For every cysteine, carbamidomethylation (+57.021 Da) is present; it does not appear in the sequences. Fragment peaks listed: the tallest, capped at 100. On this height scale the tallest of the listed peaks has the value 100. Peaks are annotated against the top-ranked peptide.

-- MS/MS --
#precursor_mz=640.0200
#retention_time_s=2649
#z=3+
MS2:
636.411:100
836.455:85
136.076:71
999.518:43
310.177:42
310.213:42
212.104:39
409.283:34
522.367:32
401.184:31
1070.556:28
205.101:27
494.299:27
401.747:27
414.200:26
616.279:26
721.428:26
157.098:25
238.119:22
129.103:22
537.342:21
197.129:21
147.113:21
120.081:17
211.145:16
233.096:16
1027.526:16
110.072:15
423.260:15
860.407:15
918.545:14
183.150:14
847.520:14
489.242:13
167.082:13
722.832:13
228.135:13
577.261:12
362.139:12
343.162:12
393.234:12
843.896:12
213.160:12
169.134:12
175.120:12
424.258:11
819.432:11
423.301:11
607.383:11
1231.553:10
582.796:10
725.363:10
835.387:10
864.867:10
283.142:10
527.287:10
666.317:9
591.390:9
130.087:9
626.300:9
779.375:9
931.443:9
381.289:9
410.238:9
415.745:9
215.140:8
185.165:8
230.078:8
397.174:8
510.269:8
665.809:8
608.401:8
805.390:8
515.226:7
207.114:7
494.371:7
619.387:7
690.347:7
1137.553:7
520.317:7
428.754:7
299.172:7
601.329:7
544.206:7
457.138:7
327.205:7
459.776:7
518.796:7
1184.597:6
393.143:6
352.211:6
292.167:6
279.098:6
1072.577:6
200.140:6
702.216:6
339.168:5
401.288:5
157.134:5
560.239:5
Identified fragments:
ion	m/z
y1-H2O	129.103
y1-NH3	130.087
immonium Y	136.076
y1	147.113
a2	169.134
internal PI-CO	183.150
internal IV-CO	185.165
b2	197.129
internal IN-CO	200.140
internal PI	211.145
internal NP	212.104
internal IV	213.160
internal IN	228.135
internal DN	230.078
internal YD	279.098
internal PNA	283.142
y2-H2O	292.167
internal NLA	299.172
y2	310.177
b3	310.213
internal VIN	327.205
internal DNL	343.162
a4	381.289
internal YDN	393.143
b4	409.283
internal DNLA	414.200
y3	423.260
internal PIVI	423.301
internal VINP	424.258
y4	494.299
a5	494.371
b5	522.367
internal PIVIN	537.342
y5	607.383
b6-NH3	619.387
b6	636.411
y6	721.428
y7-NH3	819.432
y7	836.455
b9	918.545
y8	999.518
y9	1070.556
y10	1184.597
Proposed peptide: VPIVINPNAYDNLAIYK as its M+1 isotope
P(correct): 90%
PTMs: none | Calculated mass: 1916.0407 Da | Bonds covered: 15 of 16 | Protein match: Inactive tyrosine-protein kinase PEAK1 (PEAK1, Q9H792) | Measured neutral mass: 1917.038 Da (M+1 peak)
Probable second peptide in the scan: TMELNVGNEASFHGQER/3 at m/z 640.30, with y1 175.120, b2 233.096, b3 362.139, y4 489.242, y5 626.300, y7 860.407, y8 931.443, y11 1231.553

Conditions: Taxonomy: Homo sapiens. Proteins were subjected to digestion with trypsin. MS/MS fragmentation: HCD.